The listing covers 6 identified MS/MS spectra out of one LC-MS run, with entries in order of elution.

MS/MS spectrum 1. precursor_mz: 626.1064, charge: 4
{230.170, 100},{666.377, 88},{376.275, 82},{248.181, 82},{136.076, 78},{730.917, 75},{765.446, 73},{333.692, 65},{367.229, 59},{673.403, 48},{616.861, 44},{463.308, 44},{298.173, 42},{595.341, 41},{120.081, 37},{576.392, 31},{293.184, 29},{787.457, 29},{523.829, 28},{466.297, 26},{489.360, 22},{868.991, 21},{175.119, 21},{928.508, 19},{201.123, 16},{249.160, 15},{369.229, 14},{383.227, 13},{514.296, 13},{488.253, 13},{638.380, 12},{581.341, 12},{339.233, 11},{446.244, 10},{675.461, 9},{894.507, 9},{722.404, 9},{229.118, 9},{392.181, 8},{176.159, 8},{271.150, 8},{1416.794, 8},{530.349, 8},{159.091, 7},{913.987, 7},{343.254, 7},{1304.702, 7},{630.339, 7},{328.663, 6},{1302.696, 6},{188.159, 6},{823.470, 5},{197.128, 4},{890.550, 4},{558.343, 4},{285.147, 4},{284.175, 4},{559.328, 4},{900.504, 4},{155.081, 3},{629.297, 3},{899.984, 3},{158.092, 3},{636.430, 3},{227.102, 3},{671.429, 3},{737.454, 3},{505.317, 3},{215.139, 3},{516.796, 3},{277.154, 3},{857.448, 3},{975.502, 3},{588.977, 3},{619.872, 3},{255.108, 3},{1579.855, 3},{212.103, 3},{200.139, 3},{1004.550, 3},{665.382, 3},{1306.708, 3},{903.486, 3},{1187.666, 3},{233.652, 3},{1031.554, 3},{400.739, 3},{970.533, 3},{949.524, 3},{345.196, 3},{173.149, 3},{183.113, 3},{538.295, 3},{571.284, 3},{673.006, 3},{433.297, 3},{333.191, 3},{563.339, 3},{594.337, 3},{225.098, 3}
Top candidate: [+229.1629]-HVEAVYIDIADRSQVLSK[+229.1629] (0.99)
Fragment annotation:
136.076 → imm(Y)
183.113 → internal LS-H2O
201.123 → internal LS
229.118 → internal VE
230.170 → intact tag
233.652 → b2++
249.160 → internal YI-CO
277.154 → internal YI
298.173 → b3++
333.692 → b4++
339.233 → a1
367.229 → b1
376.275 → y1
383.227 → b5++
392.181 → internal YID
463.308 → y2
466.297 → b2
523.829 → y7++
576.392 → y3
581.341 → y8++
595.341 → b3
616.861 → y9++
638.380 → a4
666.377 → b4
673.403 → y10++
675.461 → y4
722.404 → y11-NH3++
730.917 → y11++
737.454 → a5
765.446 → b5
787.457 → y12++
868.991 → y13++
890.550 → y6
913.987 → b14++
928.508 → b6

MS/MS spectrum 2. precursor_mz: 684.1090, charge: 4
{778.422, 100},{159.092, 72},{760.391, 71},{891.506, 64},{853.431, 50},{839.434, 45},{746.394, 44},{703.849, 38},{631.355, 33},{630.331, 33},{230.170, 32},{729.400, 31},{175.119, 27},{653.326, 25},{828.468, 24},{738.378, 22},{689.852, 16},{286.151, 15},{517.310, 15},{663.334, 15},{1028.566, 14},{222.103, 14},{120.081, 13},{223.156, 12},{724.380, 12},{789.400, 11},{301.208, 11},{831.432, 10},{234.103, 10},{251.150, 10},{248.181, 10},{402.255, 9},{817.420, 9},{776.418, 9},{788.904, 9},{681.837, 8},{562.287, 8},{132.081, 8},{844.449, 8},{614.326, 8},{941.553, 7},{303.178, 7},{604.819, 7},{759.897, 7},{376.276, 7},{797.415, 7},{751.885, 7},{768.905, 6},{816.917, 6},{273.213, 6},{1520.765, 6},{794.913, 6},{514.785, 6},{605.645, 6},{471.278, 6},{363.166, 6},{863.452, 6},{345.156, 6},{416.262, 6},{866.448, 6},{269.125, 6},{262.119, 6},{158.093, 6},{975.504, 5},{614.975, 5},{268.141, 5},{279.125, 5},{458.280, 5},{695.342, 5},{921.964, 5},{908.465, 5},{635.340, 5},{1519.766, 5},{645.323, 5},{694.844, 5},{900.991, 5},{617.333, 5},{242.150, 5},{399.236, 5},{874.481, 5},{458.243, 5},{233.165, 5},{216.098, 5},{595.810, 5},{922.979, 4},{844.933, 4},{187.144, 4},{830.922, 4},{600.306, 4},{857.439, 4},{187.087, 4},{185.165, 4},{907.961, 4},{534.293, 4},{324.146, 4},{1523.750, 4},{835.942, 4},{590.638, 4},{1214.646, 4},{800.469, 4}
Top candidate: [+229.1629]-ATC[+57.0215]TLSGNRDTLWHLFNTLQR (0.99)
Fragment annotation:
120.081 → imm(F)
158.093 → y1-NH3
159.092 → imm(W)
175.119 → y1
216.098 → internal NT
223.156 → internal HL-CO
230.170 → intact tag
242.150 → internal LQ
251.150 → internal HL
262.119 → internal FN
273.213 → a1
286.151 → y2-NH3
301.208 → b1
303.178 → y2
324.146 → internal WH
345.156 → internal FNT-H2O
363.166 → internal FNT
399.236 → y3-NH3
402.255 → b2
416.262 → y3
514.785 → y8++
517.310 → y4
534.293 → a3
562.287 → b3
595.810 → b9++
614.326 → y5-NH3
614.975 → b14+++
631.355 → y5
635.340 → a4
645.323 → b4-H2O
653.326 → b10++
663.334 → b4
694.844 → b11-H2O++
695.342 → b11-NH3++
703.849 → b11++
751.885 → b12-NH3++
760.391 → b12++
776.418 → b5
778.422 → y6
853.431 → b13++
863.452 → b6
874.481 → y7-NH3
891.506 → y7
921.964 → b14++
1028.566 → y8
1214.646 → y9
1519.766 → b12
1520.765 → b12 13C

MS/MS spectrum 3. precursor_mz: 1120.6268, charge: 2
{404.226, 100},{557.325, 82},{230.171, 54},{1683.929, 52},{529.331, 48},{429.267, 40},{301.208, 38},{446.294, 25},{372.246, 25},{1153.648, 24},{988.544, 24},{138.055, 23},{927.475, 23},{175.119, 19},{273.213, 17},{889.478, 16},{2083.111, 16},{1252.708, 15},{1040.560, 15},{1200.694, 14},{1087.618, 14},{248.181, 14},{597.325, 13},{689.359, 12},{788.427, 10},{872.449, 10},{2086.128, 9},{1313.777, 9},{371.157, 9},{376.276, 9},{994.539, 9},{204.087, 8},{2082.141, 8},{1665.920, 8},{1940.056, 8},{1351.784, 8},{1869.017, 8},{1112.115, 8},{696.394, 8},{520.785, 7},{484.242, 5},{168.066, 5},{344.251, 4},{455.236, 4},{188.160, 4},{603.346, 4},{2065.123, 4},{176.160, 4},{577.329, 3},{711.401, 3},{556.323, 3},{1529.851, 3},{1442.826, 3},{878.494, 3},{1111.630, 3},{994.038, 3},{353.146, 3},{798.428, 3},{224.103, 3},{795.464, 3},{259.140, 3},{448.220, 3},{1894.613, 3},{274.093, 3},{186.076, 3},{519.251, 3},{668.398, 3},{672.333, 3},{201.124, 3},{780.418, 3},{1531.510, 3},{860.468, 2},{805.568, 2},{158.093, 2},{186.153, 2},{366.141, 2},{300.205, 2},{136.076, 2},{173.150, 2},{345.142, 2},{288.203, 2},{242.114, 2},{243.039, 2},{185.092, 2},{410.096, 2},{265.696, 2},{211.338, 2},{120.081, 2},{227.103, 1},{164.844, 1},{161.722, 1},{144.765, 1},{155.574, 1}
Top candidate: [+229.1629]-AAGQPGSELLVVTVGLDGATR (0.99)
Fragment annotation:
158.093 → y1-NH3
175.119 → y1
201.124 → internal VT
224.103 → internal PGS-H2O
230.171 → intact tag
242.114 → internal PGS
259.140 → y2-NH3
273.213 → a1
301.208 → b1
344.251 → a2
345.142 → internal DGAT
371.157 → internal PGSE
372.246 → b2
404.226 → y4
429.267 → b3
484.242 → internal PGSEL
519.251 → y5
529.331 → a4
557.325 → b4
597.325 → internal PGSELL
672.333 → y7-NH3
689.359 → y7
711.401 → b6
780.418 → b7-H2O
788.427 → y8
798.428 → b7
872.449 → y9-NH3
889.478 → y9
927.475 → b8
988.544 → y10
1040.560 → b9
1087.618 → y11
1111.630 → parent-H2O++
1112.115 → parent-NH3++
1153.648 → b10
1200.694 → y12
1252.708 → b11
1313.777 → y13
1351.784 → b12
1442.826 → y14
1529.851 → y15
1665.920 → y17-H2O
1683.929 → y17
1869.017 → y19
1940.056 → y20

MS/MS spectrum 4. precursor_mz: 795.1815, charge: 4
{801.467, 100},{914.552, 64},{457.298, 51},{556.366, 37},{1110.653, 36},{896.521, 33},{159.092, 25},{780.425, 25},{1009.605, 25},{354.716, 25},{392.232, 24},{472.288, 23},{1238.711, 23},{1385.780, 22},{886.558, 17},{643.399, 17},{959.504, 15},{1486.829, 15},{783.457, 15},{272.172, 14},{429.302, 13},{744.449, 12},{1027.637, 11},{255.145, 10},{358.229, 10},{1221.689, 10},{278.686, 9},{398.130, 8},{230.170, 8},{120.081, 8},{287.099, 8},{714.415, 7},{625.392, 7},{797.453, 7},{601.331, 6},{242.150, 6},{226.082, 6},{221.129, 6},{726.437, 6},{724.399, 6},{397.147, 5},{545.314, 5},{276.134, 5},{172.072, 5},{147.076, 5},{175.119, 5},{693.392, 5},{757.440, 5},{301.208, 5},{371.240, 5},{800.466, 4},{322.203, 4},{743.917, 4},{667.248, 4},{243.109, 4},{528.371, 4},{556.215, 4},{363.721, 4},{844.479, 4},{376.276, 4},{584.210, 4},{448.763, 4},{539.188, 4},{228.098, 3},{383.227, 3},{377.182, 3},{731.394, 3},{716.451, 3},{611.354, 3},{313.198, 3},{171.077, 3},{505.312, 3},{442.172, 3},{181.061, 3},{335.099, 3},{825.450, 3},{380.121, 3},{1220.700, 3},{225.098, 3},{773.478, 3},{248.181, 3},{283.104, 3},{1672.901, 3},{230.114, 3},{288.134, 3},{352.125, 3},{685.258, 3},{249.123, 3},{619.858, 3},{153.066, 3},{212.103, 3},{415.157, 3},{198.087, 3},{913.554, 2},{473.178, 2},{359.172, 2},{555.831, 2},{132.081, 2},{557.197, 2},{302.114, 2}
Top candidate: [+229.1629]-AGVVSTGLIQNGDWTFQTLVM[+15.9949]LETVPR (0.90)
Fragment annotation:
120.081 → imm(F)
159.092 → imm(W)
172.072 → internal NG
175.119 → y1
212.103 → internal QT-H2O
221.129 → internal TF-CO
230.114 → internal QT
230.170 → intact tag
242.150 → internal IQ
243.109 → internal QN
249.123 → internal TF
255.145 → y2-NH3
272.172 → y2
276.134 → internal FQ
287.099 → internal NGD
288.134 → internal WT
301.208 → b1
302.114 → internal DW
358.229 → b2
359.172 → internal TFQ-H2O
371.240 → y3
377.182 → internal TFQ
415.157 → internal QNGD
429.302 → a3
457.298 → b3
472.288 → y4
473.178 → internal NGDW
528.371 → a4
556.366 → b4
601.331 → y5
625.392 → b5-H2O
643.399 → b5
714.415 → y6
716.451 → a6
726.437 → b6-H2O
744.449 → b6
773.478 → a7
783.457 → b7-H2O
797.453 → y7-CH4SO
801.467 → b7
886.558 → a8
896.521 → y8-CH4SO
914.552 → b8
1009.605 → y9-CH4SO
1027.637 → b9
1110.653 → y10-CH4SO
1238.711 → y11-CH4SO
1385.780 → y12-CH4SO
1486.829 → y13-CH4SO
1672.901 → y14-CH4SO

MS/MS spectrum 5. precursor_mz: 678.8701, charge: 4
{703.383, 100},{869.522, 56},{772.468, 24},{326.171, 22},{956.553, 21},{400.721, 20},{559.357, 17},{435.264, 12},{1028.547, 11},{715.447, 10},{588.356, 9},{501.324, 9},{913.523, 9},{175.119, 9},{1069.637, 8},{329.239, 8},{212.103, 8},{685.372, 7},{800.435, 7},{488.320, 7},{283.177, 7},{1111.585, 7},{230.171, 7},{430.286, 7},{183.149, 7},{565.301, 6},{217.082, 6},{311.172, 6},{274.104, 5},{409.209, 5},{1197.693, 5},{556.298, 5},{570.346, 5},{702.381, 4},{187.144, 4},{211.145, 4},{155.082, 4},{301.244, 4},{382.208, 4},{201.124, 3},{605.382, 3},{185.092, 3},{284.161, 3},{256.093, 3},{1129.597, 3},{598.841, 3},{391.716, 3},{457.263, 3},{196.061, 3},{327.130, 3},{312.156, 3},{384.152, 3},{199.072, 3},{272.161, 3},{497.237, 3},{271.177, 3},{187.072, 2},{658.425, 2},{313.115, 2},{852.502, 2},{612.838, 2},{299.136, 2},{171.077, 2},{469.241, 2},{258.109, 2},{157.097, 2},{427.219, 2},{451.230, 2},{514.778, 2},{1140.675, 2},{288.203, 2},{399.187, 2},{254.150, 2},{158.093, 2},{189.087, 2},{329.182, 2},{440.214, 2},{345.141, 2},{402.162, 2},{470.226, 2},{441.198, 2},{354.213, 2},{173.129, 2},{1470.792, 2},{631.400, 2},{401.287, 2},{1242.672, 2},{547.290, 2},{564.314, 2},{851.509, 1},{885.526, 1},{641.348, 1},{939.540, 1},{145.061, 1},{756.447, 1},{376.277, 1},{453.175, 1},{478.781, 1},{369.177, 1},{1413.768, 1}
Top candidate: [+229.1629]-VTASDPLDTLGSEGALSPGGVASLLR (0.99)
Fragment annotation:
145.061 → internal GS
155.082 → internal PG
157.097 → internal GV
158.093 → y1-NH3
173.129 → internal LS-CO
175.119 → y1
183.149 → internal PL-CO
185.092 → internal SP
187.072 → internal EG
189.087 → internal DT-CO
199.072 → internal DT-H2O
201.124 → internal LS
211.145 → internal PL
212.103 → internal PGG
217.082 → internal DT
230.171 → intact tag
254.150 → internal TLG-H2O
256.093 → internal ASD-H2O
258.109 → internal EGA
271.177 → y2-NH3
272.161 → internal TLG
274.104 → internal ASD
288.203 → y2
299.136 → internal SPGG
301.244 → a1
311.172 → internal PGGV
326.171 → internal DPL
329.182 → internal GALS
329.239 → b1
345.141 → internal SEGA
382.208 → internal PGGVA
401.287 → y3
427.219 → internal PLDT
430.286 → b2
435.264 → y9++
441.198 → internal DPLD
469.241 → internal PGGVAS
478.781 → y10++
488.320 → y4
501.324 → b3
559.357 → y5
570.346 → b4-H2O
588.356 → b4
658.425 → y6
685.372 → b5-H2O
703.383 → b5
715.447 → y7
772.468 → y8
800.435 → b6
851.509 → y9-H2O
852.502 → y9-NH3
869.522 → y9
885.526 → a7
913.523 → b7
956.553 → y10
1028.547 → b8
1069.637 → y11
1111.585 → b9-H2O
1129.597 → b9
1140.675 → y12
1197.693 → y13
1242.672 → b10
1413.768 → y15
1470.792 → y16

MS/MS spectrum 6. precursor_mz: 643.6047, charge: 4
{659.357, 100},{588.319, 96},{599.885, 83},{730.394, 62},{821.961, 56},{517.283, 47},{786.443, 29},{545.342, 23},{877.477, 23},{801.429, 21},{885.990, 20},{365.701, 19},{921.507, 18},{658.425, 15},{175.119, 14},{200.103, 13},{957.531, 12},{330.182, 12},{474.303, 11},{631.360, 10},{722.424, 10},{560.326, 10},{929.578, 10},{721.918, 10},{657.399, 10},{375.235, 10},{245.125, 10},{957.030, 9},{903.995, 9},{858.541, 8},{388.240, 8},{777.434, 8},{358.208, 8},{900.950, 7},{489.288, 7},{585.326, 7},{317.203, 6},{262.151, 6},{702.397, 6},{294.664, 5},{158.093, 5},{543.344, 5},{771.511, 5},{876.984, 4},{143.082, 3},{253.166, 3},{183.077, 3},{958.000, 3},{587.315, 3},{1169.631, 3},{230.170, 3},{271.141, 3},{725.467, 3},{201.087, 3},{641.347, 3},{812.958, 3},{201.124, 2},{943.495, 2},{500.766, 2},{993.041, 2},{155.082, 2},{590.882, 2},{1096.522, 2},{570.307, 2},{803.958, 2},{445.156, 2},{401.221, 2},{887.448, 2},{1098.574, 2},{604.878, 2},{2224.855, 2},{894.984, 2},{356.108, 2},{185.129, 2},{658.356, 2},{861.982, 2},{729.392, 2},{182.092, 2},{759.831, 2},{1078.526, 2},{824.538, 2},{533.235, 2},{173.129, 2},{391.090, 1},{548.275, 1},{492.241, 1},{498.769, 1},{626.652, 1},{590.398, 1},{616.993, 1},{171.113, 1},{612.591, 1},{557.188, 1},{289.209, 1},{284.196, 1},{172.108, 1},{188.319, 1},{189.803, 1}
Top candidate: [+229.1629]-SAEAAAAQAEEDLRASLLAVLSR (0.99)
Fragment annotation:
143.082 → internal AA
158.093 → y1-NH3
171.113 → internal AV
172.108 → internal AQ-CO
173.129 → internal SL-CO
175.119 → y1
183.077 → internal AE-H2O
185.129 → internal LA
200.103 → internal AQ
201.087 → internal AE
201.124 → internal SL
230.170 → intact tag
245.125 → y2-NH3
262.151 → y2
271.141 → internal AAQ
284.196 → internal LAV
289.209 → a1
317.203 → b1
358.208 → y3-NH3
375.235 → y3
388.240 → b2
445.156 → internal AEED
474.303 → y4
489.288 → a3
517.283 → b3
543.344 → y10++
545.342 → y5
560.326 → a4
570.307 → b4-H2O
588.319 → b4
590.882 → y11-H2O++
599.885 → y11++
631.360 → a5
641.347 → b5-H2O
657.399 → y12++
658.425 → y6
659.357 → b5
702.397 → a6
721.918 → y13++
722.424 → y13++ 13C
730.394 → b6
771.511 → y7
777.434 → y14-H2O++
786.443 → y14++
801.429 → b7
812.958 → y15-H2O++
821.961 → y15++
858.541 → y8
876.984 → y16-H2O++
877.477 → y16-NH3++
885.990 → y16++
900.950 → b16++
921.507 → y17++
929.578 → y9
957.030 → y18++
957.531 → y18++ 13C

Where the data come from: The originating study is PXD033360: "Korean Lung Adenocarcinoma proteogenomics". This sample is of Homo sapiens origin. Experimental condition: material: lung tissue; clinical group: never-smoker lung adenocarcinoma without EGFR or ALK alteration; extract: tryptic peptides, high-pH reversed-phase fraction, global proteome; fraction: 19. Proteins were subjected to digestion with trypsin. MS/MS on Q Exactive, fragmentation by HCD.